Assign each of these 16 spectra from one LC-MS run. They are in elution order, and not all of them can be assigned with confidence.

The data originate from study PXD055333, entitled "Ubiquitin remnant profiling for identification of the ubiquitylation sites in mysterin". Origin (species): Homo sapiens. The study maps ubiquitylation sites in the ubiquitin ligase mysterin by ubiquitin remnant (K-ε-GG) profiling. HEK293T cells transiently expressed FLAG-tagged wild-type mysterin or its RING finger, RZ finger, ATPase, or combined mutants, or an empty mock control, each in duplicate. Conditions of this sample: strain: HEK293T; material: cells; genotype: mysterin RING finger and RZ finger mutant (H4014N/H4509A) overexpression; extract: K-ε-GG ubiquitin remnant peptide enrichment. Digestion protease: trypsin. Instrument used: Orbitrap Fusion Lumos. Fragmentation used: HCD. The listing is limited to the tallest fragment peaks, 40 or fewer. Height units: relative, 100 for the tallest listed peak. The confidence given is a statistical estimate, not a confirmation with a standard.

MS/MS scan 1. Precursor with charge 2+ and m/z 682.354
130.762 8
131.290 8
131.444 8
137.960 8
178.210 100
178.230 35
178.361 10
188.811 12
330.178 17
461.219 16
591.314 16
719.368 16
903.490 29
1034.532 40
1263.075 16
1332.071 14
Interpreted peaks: b2 at 330.178; b3 at 461.219; y5 at 591.314; y6 at 719.368; y8 at 903.490; y9 at 1034.532
Call: SK(+114.04)MAIQTQQSK (prob. 90%)
Elemental formula: C55H98N18O20S; Monoisotopic mass: 1362.6925 Da

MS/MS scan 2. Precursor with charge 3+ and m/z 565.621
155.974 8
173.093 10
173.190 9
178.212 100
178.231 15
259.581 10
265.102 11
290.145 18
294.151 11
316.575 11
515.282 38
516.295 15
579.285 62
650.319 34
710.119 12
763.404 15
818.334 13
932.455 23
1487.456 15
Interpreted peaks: y5++ at 290.145; y2 at 294.151; y5-CH4SO at 515.282; y5 at 579.285; y6 at 650.319; y7 at 763.404; b7 at 932.455
Call: M(+15.99)QK(+114.04)EITALAPSTM(+15.99)K (prob. 90%)
Elemental formula: C70H123N19O25S2; Monoisotopic mass: 1693.8379 Da

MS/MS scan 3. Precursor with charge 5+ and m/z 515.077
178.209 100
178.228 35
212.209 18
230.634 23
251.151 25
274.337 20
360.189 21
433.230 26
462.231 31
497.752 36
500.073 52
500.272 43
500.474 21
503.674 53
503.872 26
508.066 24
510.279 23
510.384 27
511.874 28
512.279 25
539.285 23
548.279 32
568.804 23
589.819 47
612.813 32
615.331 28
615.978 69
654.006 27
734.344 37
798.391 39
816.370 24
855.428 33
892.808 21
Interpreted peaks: y3++ at 230.634; y6++ at 433.230; y7++ at 497.752; y19^5 at 503.674; y19^5 isotope at 503.872; y8++ at 548.279; y14+++ at 615.978; y11++ at 734.344; y12++ at 798.391
Call: GTK(+114.04)VILHLKEDQTEYLEERR (prob. 85%); else anything else (prob. 15%)
Elemental formula: C111H183N33O37; Monoisotopic mass: 2570.3453 Da

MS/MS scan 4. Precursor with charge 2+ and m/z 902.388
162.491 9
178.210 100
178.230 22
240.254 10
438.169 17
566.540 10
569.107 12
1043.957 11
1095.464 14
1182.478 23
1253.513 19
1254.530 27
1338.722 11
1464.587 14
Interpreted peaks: b3 at 438.169; y8 at 1095.464; y9 at 1182.478; y10 at 1253.513
Call: (-17.03)-QYYLASC(+57.02)GDDC(+57.02)K(+114.04)VK (prob. 85%); else anything else (prob. 15%)
Elemental formula: C76H114N20O27S2; Monoisotopic mass: 1802.7604 Da

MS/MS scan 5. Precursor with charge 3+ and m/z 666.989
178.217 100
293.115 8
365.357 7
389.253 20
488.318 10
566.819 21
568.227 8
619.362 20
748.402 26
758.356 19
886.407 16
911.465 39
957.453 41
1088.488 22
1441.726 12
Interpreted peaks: int. YE at 293.115; y2 at 389.253; y3 at 488.318; y4 at 619.362; y5 at 748.402; b6 at 758.356; b7 at 886.407; y6 at 911.465; b8 at 957.453; b9 at 1088.488
Call: KLEEEEQAMYEMVK(+114.04)K (prob. 95%)
Elemental formula: C85H139N21O30S2; Monoisotopic mass: 1997.9438 Da

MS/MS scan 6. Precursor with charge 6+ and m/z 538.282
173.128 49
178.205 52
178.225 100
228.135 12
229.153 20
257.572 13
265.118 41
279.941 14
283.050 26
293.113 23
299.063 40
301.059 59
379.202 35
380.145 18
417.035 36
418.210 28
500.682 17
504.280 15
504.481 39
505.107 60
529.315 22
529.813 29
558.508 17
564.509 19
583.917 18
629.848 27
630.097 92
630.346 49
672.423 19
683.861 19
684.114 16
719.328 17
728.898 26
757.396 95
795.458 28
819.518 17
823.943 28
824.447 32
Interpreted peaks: a2 at 265.118; b2 at 293.113; y6++ at 379.202; b3 at 380.145; y15+++ at 630.346; y6 at 757.396
Call: YESLTDPSKLDSGK(+114.04)ELHINLIPNKQDR (prob. 30%); else YESLTDPSK(+114.04)LDSGKELHINLIPNKQDR (prob. 25%); else anything else (prob. 45%)

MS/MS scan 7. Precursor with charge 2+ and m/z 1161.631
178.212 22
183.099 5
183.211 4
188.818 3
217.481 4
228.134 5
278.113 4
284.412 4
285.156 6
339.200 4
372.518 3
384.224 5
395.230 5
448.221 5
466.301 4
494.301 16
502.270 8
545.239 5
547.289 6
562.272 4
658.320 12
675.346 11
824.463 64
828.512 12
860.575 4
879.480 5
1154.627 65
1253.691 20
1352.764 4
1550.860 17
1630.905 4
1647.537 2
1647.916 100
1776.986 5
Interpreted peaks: int. IN at 228.134; int. NY at 278.113; int. GIN at 285.156; b4 at 384.224; int. PPTV at 395.230; int. GINY at 448.221; int. PPTVV at 494.301; b5 at 547.289; b6-NH3 at 658.320; b6 at 675.346; y15++ at 824.463; y6 at 828.512; y16-H2O++ at 879.480; y10 at 1154.627; y11 at 1253.691; y12 at 1352.764; y14 at 1550.860; y15 at 1647.916
Call: VGINYQPPTVVPGGDLAK(+114.04)VQR (prob. 90%)
Elemental formula: C103H168N30O31; Monoisotopic mass: 2321.2492 Da

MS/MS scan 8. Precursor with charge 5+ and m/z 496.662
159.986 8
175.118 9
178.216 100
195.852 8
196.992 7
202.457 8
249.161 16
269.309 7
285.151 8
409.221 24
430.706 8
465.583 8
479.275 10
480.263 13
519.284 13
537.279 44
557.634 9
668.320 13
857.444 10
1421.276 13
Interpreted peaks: y1 at 175.118; a2 at 249.161; y3 at 409.221; y4 at 480.263; y5 at 537.279; y6 at 668.320
Call: IYNYYKKFSYKTIVMGASFR (prob. 90%)
Elemental formula: C119H175N27O29S; Monoisotopic mass: 2478.2770 Da

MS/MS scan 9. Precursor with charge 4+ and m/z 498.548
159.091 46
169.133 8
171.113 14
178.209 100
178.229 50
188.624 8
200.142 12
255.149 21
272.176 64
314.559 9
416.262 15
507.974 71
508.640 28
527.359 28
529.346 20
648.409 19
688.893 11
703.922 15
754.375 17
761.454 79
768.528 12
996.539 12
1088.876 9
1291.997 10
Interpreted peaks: imm(W) at 159.091; b2 at 171.113; y13+++ at 507.974; y5 at 527.359; y11++ at 648.409; y12-H2O++ at 703.922; int. PEGEK(+114.04)V at 754.375; y13++ at 761.454; y7 at 768.528
Call: GLWIPEGEK(+114.04)VKIPVAIK (prob. 75%); else GLWIPEGEKVK(+114.04)IPVAIK (prob. 10%)

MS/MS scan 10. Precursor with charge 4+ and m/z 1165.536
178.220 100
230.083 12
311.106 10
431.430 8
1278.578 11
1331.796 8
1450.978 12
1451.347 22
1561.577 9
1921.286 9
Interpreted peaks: b2 at 311.106; b12 at 1278.578
Call: YM(+15.99)PAVTSTPTVNQHETSTSK(+114.04)SVFEPEDSSIVDNELWSEMR (prob. 60%); else anything else (prob. 40%)

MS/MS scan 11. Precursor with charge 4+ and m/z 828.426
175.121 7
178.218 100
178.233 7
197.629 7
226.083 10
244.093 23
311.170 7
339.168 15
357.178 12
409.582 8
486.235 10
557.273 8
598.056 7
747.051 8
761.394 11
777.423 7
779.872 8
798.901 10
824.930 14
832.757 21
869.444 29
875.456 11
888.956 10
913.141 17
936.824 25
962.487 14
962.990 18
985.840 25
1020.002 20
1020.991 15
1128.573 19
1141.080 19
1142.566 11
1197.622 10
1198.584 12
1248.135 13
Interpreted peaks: y1 at 175.121; b2-H2O at 226.083; b2 at 244.093; b3-H2O at 339.168; b3 at 357.178; b4-H2O at 486.235; b5-H2O at 557.273; y14++ at 824.930; y15++ at 888.956; y16++ at 962.487; y16++ isotope at 962.990; y17++ at 1020.002; y18++ at 1141.080; y19++ at 1197.622; y20++ at 1248.135
Call: ENIFAIQTLK(+114.04)DFQYIDRDGKDQGINVR (prob. 90%)
Elemental formula: C145H228N42O47; Monoisotopic mass: 3309.6742 Da

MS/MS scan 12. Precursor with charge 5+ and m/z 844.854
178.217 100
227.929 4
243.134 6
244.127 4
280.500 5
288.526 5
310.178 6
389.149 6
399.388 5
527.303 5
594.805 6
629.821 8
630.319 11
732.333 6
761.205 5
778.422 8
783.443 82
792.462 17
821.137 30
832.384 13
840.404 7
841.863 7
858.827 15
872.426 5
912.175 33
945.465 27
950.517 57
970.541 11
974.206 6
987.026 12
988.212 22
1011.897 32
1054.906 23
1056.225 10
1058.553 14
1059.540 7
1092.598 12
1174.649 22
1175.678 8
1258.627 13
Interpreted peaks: int. LE at 243.134; b2 at 244.127; y2 at 310.178; int. LDC(+57.02) at 389.149; b13++ at 629.821; b13++ isotope at 630.319; y19+++ at 783.443; y12++ at 792.462; y20+++ at 821.137; b9 at 832.384; y21+++ at 858.827; y22+++ at 912.175; b10 at 945.465; y23+++ at 950.517; y24+++ at 988.212; y25+++ at 1011.897; y26+++ at 1054.906; b11 at 1058.553; y27+++ at 1092.598; y19++ at 1174.649; b13 at 1258.627
Call: KDGNASGTTLLEALDC(+57.02)ILPPTRPTDK(+114.04)PLRLPLQDVYK (prob. 75%); else KDGNASGTTLLEALDC(+57.02)ILPPTRPTDKPLRLPLQDVYK(+114.04) (prob. 15%)

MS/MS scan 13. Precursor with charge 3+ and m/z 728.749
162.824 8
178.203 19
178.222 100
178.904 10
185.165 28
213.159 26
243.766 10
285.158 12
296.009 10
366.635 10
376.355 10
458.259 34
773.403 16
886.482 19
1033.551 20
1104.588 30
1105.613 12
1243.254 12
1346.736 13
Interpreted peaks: a2 at 185.165; b2 at 213.159; y4 at 458.259; y7 at 773.403; y8 at 886.482; y9 at 1033.551; y10 at 1104.588; y11 at 1346.736
Call: IVLNGIDLK(+114.04)AFLDSLPDVK (prob. 90%)
Elemental formula: C100H166N24O30; Monoisotopic mass: 2183.2202 Da

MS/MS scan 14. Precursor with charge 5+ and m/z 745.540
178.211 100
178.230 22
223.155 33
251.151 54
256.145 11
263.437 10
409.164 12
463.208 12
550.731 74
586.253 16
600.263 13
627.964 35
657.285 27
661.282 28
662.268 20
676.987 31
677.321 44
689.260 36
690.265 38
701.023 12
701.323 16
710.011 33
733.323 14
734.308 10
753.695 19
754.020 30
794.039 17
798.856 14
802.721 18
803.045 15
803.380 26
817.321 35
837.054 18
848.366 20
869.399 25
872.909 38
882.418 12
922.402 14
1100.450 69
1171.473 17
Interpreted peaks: a2 at 223.155; b2 at 251.151; y6++ at 409.164; y3 at 463.208; y8++ at 550.731; y9++ at 586.253; y4 at 600.263; b17+++ at 627.964; y5 at 657.285; b18+++ at 676.987; b18+++ isotope at 677.321; b6 at 701.323; b19+++ at 710.011; y11++ at 733.323; b20+++ at 753.695; b21+++ at 802.721; y6 at 817.321; y13++ at 848.366; b16++ at 872.909; y8 at 1100.450; y9 at 1171.473
Call: HLYTADMFTHGIQSAAHFVMFFAPWC(+57.02)GHC(+57.02)QR (prob. 90%)
Elemental formula: C169H235N47O42S4; Monoisotopic mass: 3722.6581 Da

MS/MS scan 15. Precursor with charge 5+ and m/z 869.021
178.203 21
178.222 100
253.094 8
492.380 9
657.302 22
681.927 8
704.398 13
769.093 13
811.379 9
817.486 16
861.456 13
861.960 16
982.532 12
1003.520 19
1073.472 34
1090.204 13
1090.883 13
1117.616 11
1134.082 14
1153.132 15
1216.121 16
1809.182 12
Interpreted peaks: b6 at 657.302; y6 at 704.398; b8 at 811.379; y7 at 817.486; y16++ at 861.456; y16++ isotope at 861.960; y17++ at 982.532; b10 at 1073.472; y29+++ at 1090.204; y20++ at 1134.082
Call: GSIHDFPGFDPNQDAEALYTAMK(+114.04)GFGSDKEAILDIITSR (prob. 50%); else GSIHDFPGFDPNQDAEALYTAMKGFGSDK(+114.04)EAILDIITSR (prob. 10%); else anything else (prob. 40%)

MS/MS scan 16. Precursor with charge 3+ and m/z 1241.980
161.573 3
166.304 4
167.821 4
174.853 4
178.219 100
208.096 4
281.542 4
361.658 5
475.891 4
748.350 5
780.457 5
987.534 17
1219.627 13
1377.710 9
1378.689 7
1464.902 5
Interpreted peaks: b6 at 748.350; y9 at 987.534; y11 at 1219.627; y13 at 1377.710; b10 at 1378.689
Call: DQIYDIFQK(+114.04)LNSNTQVVLLSATMPSDVLEVTK (prob. 60%); else anything else (prob. 40%)